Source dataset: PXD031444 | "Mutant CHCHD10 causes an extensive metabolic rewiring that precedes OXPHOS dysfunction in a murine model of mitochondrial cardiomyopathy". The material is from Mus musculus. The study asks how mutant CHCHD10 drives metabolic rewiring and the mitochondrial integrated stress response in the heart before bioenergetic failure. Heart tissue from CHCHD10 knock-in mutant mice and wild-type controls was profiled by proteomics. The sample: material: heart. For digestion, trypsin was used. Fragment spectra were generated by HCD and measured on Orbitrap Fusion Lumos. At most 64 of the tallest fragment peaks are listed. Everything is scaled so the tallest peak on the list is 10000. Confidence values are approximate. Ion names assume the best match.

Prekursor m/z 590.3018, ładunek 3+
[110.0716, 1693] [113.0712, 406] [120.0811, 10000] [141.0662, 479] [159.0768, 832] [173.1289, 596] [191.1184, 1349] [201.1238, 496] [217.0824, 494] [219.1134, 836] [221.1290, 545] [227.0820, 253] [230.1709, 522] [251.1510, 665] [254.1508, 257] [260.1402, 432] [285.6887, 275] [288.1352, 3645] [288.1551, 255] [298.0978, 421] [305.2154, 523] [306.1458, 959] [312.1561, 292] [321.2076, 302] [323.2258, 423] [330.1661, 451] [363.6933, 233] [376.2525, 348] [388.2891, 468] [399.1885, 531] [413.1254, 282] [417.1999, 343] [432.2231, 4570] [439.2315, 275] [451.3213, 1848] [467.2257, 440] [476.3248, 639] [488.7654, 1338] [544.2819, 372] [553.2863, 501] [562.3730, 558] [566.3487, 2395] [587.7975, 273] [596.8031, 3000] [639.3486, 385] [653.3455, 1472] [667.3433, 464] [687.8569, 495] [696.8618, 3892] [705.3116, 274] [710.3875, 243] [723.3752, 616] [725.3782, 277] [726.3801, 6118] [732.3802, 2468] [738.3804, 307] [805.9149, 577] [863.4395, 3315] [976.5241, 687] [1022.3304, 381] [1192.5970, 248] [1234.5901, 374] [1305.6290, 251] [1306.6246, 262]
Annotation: y1 = 451.3213, y2 = 566.3487, y3 = 726.3801, y3^2+ = 363.6933, y4 = 863.4395, y4^2+ = 432.2231, y5 = 976.5241, y5^2+ = 488.7654, y6^2+ = 553.2863, y7 = 1192.5970, y7^2+ = 596.8031, y8^2+ = 653.3455, y9^2+ = 696.8618, y10^2+ = 732.3802, y11^2+ = 805.9149, b2 = 159.0768, b3 = 306.1458, y6-H2O^2+ = 544.2819, y7-H2O^2+ = 587.7975, y9-H2O^2+ = 687.8569, y10-H2O^2+ = 723.3752, b2-H2O = 141.0662, b3-H2O = 288.1352, internal SL-CO = 173.1289, internal FA-CO = 191.1184, internal SL = 201.1238, internal SE = 217.0824, internal FA = 219.1134, internal LH = 251.1510, internal SLS = 288.1551, internal HC(cam) = 298.0978, internal LSE-H2O = 312.1561, internal LSE = 330.1661, internal HC(cam)D = 413.1254, internal SLSE = 417.1999, internal SELH = 467.2257, Imm-H = 110.0716, Imm-F = 120.0811, tag ion = 305.2154
Putative IDs: {"GTFASLSELHC(cam)DK(tmtpro)": 0.99}
Chemical formula: C70[13C]7H122N18[15N]2O25S
Intensity explained: 86%
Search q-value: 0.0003
Residues the ladder does not order: G1-T2